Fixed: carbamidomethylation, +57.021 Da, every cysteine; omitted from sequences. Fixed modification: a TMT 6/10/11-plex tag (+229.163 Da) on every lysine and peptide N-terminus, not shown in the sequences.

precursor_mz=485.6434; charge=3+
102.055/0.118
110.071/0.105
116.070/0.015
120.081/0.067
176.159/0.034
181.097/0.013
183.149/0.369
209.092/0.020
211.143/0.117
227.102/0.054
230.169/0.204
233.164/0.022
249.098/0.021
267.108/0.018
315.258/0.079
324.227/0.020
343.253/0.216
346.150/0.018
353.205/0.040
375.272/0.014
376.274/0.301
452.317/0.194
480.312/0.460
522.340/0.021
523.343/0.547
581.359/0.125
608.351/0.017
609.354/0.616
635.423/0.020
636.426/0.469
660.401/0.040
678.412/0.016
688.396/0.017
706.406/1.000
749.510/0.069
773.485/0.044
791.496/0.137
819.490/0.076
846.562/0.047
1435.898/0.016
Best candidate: IHEPILFK
Certainty: firm
Cleavages seen: 7 of 7
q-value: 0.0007
Protein: Eukaryotic translation initiation factor 3 subunit A (v1g190699, A7SK48)
Protein's organism: Nematostella vectensis
Observed mass: 1453.908 Da
Order not shown by the fragments: none
Fragment ions:
imm E: 102.06
imm H: 110.07
imm F: 120.08
int(PI-CO): 183.15
int(EP-H2O): 209.09
int(PI): 211.14
int(EP): 227.10
cleaved tag: 230.17
int(HE-H2O): 249.10
int(HE): 267.11
a(1): 315.26
int(PIL): 324.23
b(1): 343.25
y(1): 376.27
a(2): 452.32
b(2): 480.31
y(2): 523.34
a(3): 581.36
b(3): 609.35
y(3): 636.43
a(4): 678.41
b(4)-H2O: 688.40
b(4): 706.41
y(4): 749.51
a(5): 791.50
b(5): 819.49
y(5): 846.56

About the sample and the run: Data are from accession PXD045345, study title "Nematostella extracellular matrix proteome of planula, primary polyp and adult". Sample source (organism): Nematostella vectensis. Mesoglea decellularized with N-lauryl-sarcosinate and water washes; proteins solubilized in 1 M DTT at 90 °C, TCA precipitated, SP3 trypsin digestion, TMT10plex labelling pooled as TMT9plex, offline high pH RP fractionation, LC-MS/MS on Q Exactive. Experimental condition: material: decellularized mesoglea (extracellular matrix). Cleaved with trypsin. Run on Q Exactive.